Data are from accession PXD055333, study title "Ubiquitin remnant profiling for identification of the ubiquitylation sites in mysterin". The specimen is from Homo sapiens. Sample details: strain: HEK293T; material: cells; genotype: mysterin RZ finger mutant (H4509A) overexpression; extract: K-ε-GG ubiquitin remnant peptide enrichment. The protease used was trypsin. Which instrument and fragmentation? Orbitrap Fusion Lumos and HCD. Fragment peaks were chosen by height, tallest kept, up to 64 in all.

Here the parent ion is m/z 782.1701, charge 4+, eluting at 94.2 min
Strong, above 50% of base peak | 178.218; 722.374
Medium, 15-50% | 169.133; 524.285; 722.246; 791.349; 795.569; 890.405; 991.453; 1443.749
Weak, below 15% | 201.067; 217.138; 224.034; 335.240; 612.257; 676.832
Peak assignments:
791.349,y7
890.405,y8 +V
991.453,y9 +T
1443.749,y12 +PIK[GG]
722.374,y12²⁺
217.138,a2
Hits: {"LMQITSLHSLNAFLLPIK[GG]TVGVQGDC[Carbamidomethyl]R": "60%", "anything else": "40%"}